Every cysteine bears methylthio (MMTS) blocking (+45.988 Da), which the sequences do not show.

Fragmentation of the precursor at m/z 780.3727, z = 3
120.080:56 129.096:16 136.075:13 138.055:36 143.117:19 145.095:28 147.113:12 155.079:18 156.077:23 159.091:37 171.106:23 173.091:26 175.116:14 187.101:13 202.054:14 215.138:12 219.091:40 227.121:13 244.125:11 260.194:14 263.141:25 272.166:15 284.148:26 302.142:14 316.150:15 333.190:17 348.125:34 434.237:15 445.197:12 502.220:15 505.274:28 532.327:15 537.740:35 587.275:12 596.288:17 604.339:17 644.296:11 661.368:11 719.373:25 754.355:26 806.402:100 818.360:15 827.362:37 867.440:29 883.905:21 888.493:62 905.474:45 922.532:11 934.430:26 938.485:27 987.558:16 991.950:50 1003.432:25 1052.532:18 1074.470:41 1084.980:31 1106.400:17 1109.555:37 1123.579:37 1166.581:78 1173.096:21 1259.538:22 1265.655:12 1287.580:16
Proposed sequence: AVGDTTSDAANAVGGFVSDVATGTR
Assignment confidence: 0.99
Next best: none found
Mods: none; Elemental formula: C96H155N29O39; Calculated mass: 2338.1037 Da; Bond coverage: 14 of 24; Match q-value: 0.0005; Taxon: Heligmosomoides polygyrus; Precursor neutral mass: 2338.096 Da
Fragment matches: 120.080 [F immonium], 143.117 [a_2], 175.116 [y_1], 333.190 [y_3], 434.237 [y_4], 505.274 [y_5], 604.339 [y_6], 719.373 [y_7], 806.402 [y_8], 818.360 [b_9], 905.474 [y_9], 1003.432 [b_11], 1052.532 [y_10], 1074.470 [b_12], 1109.555 [y_11], 1166.581 [y_12], 1265.655 [y_13], 1287.580 [b_15]

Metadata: The sample derives from Heligmosomoides polygyrus bakeri. The sample: material: excretory-secretory products; time: L4 stage (6 days post infection). The sample was digested using trypsin. Instrument for these spectra: LTQ Orbitrap Elite.